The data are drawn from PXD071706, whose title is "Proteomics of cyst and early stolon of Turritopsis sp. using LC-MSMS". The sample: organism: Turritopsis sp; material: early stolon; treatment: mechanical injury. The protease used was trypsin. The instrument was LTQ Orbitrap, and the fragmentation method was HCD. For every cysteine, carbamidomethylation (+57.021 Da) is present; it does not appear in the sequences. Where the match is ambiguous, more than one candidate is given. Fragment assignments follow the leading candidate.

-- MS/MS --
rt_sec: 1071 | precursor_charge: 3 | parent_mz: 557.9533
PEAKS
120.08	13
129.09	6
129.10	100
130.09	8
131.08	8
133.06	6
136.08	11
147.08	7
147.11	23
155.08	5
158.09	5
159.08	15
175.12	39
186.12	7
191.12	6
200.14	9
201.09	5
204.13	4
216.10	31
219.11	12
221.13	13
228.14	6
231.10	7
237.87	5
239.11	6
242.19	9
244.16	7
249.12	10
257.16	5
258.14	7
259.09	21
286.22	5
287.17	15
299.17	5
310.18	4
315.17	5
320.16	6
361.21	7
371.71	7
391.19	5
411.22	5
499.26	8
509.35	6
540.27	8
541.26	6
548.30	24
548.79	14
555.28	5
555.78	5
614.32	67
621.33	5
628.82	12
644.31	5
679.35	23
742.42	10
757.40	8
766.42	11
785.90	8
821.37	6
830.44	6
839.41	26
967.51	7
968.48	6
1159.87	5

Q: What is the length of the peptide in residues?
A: 16 residues.

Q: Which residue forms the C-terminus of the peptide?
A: Lysine (K)

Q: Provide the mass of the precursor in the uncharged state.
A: It is 1670.838 Da, since (m/z − 1.00728) × 3 gives that value.

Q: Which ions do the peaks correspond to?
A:
147.11: y1 +K
499.26: y4 +HSQ
839.41: y7 +PQD
967.51: y8 +K
555.28: y10++ +AA
628.82: y11++ +F
679.35: y12++ +T
757.40: y14++ +GV
785.90: y15++ +G
159.08: b2 +TG
216.10: b3 +G
315.17: b4 +V
129.10: y1-H2O
130.09: y1-NH3
257.16: y2-H2O
258.14: y2-NH3
131.08: a2
287.17: a4
320.16: internal-TFA
120.08: F immonium
555.78: y10++ isotope

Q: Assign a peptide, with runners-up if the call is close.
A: TGGVTFAAKPQDHSQK - very high

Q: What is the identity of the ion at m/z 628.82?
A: The ion y11++ accounts for m/z 628.82: the last 11 residues (FAAKPQDHSQK), charge 2+.

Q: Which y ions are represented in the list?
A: y1, y4, y7, y8, y10, y11, y12, y14 and y15.

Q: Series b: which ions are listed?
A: b2, b3 and b4.